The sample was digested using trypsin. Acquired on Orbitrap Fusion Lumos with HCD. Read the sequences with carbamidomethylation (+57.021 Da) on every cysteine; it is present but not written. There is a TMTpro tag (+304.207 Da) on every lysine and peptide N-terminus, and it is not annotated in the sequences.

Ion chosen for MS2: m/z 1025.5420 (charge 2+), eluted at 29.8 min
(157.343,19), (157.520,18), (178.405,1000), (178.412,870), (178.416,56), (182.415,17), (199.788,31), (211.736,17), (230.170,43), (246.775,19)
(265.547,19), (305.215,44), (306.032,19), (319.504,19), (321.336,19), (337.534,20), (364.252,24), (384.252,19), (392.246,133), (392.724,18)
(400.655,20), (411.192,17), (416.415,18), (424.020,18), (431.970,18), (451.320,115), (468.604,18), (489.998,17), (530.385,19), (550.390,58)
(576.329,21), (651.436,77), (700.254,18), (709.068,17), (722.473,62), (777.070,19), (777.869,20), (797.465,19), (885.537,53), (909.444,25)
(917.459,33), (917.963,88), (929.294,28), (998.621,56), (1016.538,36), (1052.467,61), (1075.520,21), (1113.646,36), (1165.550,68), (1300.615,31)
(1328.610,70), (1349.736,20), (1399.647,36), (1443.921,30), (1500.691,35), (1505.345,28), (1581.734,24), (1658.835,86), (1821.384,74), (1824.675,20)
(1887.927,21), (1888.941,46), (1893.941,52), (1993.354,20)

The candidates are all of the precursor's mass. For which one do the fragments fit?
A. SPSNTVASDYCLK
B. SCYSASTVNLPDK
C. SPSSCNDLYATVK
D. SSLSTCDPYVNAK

Choice C (SPSSCNDLYATVK).

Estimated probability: 0.99
Peak assignments:
- b1, 392.246
- y1, 451.320
- y12, 1658.835
- y3, 651.436
- b9, 1328.610
- b8, 1165.550
- y4, 722.473
- b7, 1052.467
- y2, 550.390
- y6, 998.621
- y5, 885.537
- cleaved tag, 305.215
- y7, 1113.646
- precursor-H2O 2+, 1016.538
- b10, 1399.647
- b11, 1500.691
- a9, 1300.615
- a1, 364.252
- b3, 576.329